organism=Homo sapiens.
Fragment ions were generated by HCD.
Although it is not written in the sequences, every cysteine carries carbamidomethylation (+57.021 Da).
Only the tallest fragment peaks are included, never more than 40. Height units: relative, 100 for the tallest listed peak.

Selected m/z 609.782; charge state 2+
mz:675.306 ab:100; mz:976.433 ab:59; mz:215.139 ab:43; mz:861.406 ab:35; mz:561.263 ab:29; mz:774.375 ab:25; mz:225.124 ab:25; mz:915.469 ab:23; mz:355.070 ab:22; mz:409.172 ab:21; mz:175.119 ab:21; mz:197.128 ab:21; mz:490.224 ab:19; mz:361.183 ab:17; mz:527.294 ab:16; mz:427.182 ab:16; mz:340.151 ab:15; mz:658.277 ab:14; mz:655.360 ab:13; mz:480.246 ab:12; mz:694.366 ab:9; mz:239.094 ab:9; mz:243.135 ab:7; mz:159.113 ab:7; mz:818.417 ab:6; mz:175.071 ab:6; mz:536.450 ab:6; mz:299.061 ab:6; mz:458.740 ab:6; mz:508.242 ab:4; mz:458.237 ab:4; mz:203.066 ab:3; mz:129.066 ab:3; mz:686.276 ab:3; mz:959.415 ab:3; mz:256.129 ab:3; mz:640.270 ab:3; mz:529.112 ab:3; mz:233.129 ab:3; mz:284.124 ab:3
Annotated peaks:
y1: 175.12
y3: 361.18
y4: 490.22
y5: 561.26
y6: 675.31
y7: 774.38
y8: 861.41
y9: 976.43
b2: 243.14
y6-NH3: 658.28
y9-NH3: 959.42
b2-H2O: 225.12
b3-H2O: 340.15
b4-H2O: 427.18
a2: 215.14
DS-CO internal: 175.07
DS internal: 203.07
Leading candidate: ELDSVNAEADR - 0.99
PTMs: none | Elemental formula: C48H79N15O22 | Monoisotopic mass: 1217.5524 Da | Backbone bonds with an ion: 8 of 10 | From protein: Testis-specific Y-encoded-like protein 6 (TSPYL6, Q8N831) | Protein positions: 211-221 | Observed mass: 1217.549 Da | Residues the ladder does not order: E1-L2, A9-D10